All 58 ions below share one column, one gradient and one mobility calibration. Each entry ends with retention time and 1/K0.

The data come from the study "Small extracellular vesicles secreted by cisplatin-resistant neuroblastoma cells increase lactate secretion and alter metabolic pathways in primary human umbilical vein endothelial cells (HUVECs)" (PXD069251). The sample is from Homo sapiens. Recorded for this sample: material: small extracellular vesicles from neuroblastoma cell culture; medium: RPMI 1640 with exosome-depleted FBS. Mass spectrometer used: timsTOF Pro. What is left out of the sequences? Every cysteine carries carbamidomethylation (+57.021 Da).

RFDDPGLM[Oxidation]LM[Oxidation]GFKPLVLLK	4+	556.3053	46.4	0.828
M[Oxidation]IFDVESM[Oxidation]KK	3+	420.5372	17.3	0.740
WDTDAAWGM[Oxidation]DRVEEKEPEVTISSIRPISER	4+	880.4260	35.5	1.059
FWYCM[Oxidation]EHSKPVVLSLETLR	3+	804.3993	38.2	0.955
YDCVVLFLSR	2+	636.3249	42.9	0.925
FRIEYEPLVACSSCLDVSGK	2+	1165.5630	39.7	1.239
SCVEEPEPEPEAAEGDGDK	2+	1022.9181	18.4	1.099
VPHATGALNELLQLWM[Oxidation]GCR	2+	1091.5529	53.3	1.197
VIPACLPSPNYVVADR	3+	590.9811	35.5	0.839
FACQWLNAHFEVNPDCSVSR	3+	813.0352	38.9	0.914
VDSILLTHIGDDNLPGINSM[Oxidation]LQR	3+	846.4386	43.8	0.945
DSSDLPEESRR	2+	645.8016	10.7	0.920
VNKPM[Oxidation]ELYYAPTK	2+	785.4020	18.4	1.048
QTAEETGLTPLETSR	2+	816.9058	24.8	1.026
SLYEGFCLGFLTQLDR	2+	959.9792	56.9	1.129
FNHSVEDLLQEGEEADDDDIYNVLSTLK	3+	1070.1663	57.4	1.038
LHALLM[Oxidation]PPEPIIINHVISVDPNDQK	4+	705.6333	43.4	0.932
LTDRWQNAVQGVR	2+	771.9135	22.7	1.060
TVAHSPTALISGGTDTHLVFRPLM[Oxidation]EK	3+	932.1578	33.5	1.101
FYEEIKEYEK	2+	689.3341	21.4	0.985
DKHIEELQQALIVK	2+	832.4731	29.7	1.111
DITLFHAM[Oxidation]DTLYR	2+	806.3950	36.5	1.067
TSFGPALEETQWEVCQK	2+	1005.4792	37.6	1.143
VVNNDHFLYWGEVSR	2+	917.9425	34.0	1.112
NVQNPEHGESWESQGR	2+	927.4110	13.4	1.071
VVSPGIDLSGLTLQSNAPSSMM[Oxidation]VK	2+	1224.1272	44.9	1.283
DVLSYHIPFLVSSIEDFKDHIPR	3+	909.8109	54.0	1.016
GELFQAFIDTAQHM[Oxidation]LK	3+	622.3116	46.4	0.851
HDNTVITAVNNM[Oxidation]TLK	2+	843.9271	22.0	1.066
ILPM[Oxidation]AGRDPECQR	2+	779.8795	13.3	1.038
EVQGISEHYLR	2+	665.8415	19.8	0.979
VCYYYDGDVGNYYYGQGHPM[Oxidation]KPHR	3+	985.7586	23.3	1.068
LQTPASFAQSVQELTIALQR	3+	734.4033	57.1	0.956
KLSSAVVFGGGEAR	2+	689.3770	20.5	0.962
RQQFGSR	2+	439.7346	12.3	0.775
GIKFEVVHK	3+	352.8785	15.1	0.680
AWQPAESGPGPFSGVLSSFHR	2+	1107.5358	43.8	1.201
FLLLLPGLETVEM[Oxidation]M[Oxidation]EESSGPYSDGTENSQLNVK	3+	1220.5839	57.7	1.101
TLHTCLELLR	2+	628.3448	28.3	0.949
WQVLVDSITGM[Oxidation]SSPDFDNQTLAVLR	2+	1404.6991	52.9	1.351
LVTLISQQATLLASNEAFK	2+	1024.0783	47.8	1.197
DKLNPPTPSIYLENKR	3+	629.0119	26.1	0.944
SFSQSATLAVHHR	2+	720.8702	12.7	1.027
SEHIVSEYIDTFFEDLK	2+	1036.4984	54.6	1.163
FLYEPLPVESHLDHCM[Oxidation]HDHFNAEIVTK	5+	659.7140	33.4	0.942
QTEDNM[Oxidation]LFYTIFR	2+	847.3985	48.0	1.052
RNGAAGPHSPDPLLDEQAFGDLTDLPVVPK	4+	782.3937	50.0	1.075
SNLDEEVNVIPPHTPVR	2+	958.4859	29.9	1.186
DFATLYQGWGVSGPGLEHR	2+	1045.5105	43.4	1.235
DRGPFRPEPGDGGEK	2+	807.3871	11.1	1.015
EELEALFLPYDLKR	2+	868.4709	46.1	1.090
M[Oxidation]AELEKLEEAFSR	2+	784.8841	35.8	1.057
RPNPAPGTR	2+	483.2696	8.8	0.814
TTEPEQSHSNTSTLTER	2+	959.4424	10.7	1.111
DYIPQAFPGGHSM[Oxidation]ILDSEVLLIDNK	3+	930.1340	48.2	1.005
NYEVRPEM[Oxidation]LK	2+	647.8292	15.9	0.935
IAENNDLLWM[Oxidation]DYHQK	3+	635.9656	28.0	0.882
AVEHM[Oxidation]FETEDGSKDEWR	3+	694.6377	17.1	0.920